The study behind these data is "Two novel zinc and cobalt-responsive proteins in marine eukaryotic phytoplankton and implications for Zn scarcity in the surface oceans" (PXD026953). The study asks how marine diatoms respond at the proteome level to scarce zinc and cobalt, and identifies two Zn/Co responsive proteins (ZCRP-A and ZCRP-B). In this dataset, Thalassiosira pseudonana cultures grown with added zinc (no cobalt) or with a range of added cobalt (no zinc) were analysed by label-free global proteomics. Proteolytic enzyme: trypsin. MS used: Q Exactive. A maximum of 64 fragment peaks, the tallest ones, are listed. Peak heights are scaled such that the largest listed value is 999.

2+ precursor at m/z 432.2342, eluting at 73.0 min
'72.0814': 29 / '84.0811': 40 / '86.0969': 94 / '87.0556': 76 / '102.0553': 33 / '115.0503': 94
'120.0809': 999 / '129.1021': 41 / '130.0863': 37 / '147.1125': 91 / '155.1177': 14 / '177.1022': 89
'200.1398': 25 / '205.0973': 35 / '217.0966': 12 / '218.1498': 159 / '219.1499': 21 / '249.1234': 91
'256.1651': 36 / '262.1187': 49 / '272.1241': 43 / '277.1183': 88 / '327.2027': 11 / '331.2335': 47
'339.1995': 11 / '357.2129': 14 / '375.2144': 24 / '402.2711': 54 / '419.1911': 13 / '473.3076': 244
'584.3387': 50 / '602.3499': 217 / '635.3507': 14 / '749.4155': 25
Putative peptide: GGFEAAIAK
Chance of being right: 0.99
Monoisotopic mass: 862.4549 Da; Share of listed intensity explained: 96%; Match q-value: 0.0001
Marked peaks: [(84.0811, "imm K-NH3"), (86.0969, "imm L/I"), (87.0556, "a2"), (102.0553, "imm E"), (115.0503, "b2"), (120.0809, "imm F"), (129.1021, "y1-H2O"), (130.0863, "y1-NH3"), (147.1125, "y1"), (177.1022, "internal GF-CO"), (200.1398, "y2-H2O"), (205.0973, "internal GF"), (218.1498, "y2"), (249.1234, "internal FE-CO"), (256.1651, "internal AAI"), (262.1187, "b3"), (272.1241, "internal EAA"), (277.1183, "internal FE"), (327.2027, "internal AAIA"), (331.2335, "y3"), (375.2144, "y7 2+"), (402.2711, "y4"), (419.1911, "internal FEAA"), (473.3076, "y5"), (584.3387, "y6-H2O"), (602.3499, "y6"), (749.4155, "y7")]